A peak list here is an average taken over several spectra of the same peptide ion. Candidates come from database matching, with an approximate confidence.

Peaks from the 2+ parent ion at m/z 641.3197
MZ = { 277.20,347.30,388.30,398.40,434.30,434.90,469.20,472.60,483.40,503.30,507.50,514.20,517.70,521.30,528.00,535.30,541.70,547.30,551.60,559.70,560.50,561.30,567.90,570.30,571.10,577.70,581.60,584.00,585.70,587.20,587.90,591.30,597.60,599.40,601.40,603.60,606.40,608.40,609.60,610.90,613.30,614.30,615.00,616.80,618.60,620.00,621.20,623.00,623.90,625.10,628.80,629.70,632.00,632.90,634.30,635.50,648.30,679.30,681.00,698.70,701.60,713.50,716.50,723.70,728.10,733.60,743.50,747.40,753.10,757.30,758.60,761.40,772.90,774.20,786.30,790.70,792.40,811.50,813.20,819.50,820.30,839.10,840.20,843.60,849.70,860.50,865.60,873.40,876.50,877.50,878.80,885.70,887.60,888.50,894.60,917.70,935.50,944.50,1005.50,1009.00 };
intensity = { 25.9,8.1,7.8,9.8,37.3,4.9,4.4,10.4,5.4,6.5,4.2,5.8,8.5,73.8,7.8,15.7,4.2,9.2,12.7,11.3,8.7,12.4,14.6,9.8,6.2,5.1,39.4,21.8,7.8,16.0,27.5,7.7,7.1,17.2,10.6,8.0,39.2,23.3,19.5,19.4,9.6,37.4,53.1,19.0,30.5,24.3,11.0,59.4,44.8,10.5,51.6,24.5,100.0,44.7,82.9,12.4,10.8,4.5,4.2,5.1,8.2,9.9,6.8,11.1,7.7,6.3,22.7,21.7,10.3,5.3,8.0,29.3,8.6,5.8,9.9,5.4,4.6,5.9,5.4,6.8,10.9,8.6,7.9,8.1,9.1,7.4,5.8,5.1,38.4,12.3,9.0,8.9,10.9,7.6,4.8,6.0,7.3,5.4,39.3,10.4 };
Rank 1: FEEEIISSTAR
Estimated confidence: 0.99
PTMs: none
Calculated mass: 1280.6248 Da
Cleavages seen: 8 of 10
Organism: Schizosaccharomyces pombe
Marked peaks: [(347.30, "y3"), (434.30, "y4"), (521.30, "y5"), (634.30, "y6"), (747.40, "y7"), (876.50, "y8"), (1005.50, "y9"), (567.90, "y10++"), (277.20, "b2"), (535.30, "b4"), (648.30, "b5"), (761.40, "b6"), (935.50, "b8"), (388.30, "b3-H2O"), (632.00, "precursor-H2O++"), (877.50, "y8 isotope")]

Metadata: Taxonomy: Schizosaccharomyces pombe. Fragmentation was carried out by CID. The fragment scans are low resolution (about ±0.5 m/z).